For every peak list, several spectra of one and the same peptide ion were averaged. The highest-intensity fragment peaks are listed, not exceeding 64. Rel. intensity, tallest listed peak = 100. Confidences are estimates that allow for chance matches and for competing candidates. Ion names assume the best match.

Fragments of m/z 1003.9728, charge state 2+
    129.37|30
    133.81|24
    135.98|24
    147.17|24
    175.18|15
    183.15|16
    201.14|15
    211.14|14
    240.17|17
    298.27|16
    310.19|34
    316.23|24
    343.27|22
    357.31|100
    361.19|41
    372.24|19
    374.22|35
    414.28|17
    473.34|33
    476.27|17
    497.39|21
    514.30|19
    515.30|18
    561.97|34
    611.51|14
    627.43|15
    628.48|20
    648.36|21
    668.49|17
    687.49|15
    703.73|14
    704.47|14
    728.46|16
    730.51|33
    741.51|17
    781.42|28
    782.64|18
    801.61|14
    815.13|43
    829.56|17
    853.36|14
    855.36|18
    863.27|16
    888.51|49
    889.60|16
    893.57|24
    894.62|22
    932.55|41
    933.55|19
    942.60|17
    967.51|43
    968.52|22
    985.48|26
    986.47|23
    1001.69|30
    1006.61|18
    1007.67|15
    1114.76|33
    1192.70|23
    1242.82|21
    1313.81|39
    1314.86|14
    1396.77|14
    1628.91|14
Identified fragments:
| m/z | ion |
|---|---|
| 147.17 | y1+ |
| 201.14 | b2-H2O+ |
| 310.19 | y2+ |
| 361.19 | b3-H2O+ |
| 473.34 | y3+ |
| 476.27 | b4+ |
| 687.49 | y5+ |
| 801.61 | y6+ |
| 815.13 | y14++ |
| 888.51 | y7+ |
| 889.60 | y7+ isotope |
| 893.57 | b8+ |
| 1001.69 | y8+ |
| 1006.61 | b9+ |
| 1114.76 | y9+ |
| 1242.82 | y10+ |
| 1313.81 | y11+ |
| 1314.86 | y11+ isotope |
| 1628.91 | y14+ |
Call: MSC[Carbamidomethyl]PAM[Oxidation]AQLLSNTLYYK - 99%
PTMs: carbamidomethylation on C3 and oxidation on M6
Formula: C87H139N21O27S3
Monoisotopic mass: 2005.9311 Da
Matched intensity: 33%
Backbone bonds with an ion: 12 of 16
Residues whose order the peaks leave open: M1-C3, A5-M6, T13-L14

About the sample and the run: Biological source: Zea mays. Fragmentation mode: HCD. Expect fragment mass errors of up to 0.5 m/z.